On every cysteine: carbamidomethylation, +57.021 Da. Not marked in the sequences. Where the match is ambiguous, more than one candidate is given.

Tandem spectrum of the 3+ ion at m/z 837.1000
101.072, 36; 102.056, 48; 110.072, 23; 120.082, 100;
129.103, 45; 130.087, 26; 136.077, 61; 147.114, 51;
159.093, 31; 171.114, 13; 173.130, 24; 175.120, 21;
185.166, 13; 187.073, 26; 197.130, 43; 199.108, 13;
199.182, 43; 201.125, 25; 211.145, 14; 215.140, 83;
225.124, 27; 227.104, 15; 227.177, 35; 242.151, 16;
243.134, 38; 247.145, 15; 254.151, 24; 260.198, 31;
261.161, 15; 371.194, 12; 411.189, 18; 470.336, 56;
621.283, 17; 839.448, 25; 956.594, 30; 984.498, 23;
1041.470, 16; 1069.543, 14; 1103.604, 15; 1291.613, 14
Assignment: ELEGLSLQNNKFDEFGEWLLK
Probability correct: 90%
Modified residues: none; Theoretical neutral mass: 2508.2537 Da; Explained intensity: 63%; Backbone bonds with an ion: 5 of 20; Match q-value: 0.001; Protein: Translation initiation factor eIF5 (TIF5, A0A1D8PNF5); Taxon: Candida albicans; Measured neutral mass: 2508.278 Da
Labelled peaks: Imm-F at 120.082 | a2+ at 215.140 | y1+ at 147.114 | a1+ at 102.056 | y1-H2O+ at 129.103 | internal LL-CO at 199.182 | b2+ at 243.134 | Imm-Q at 101.072 | internal LL at 227.177 | Imm-W at 159.093 | y2+ at 260.198 | b2-H2O+ at 225.124 | internal EG at 187.073 | y1-NH3+ at 130.087 | internal LS at 201.125 | internal LS-CO at 173.130 | b9+ at 984.498 | b4-H2O+ at 411.189 | internal LQ at 242.151 | y18++ at 1069.543 | internal GL at 171.114

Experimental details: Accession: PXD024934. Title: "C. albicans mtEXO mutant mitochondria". Species: Candida albicans. The sample: material: isolated mitochondria; extract: FASP trypsin digest. Enzyme used for proteolysis: trypsin. Instrument: LTQ Orbitrap Elite; fragmentation: HCD.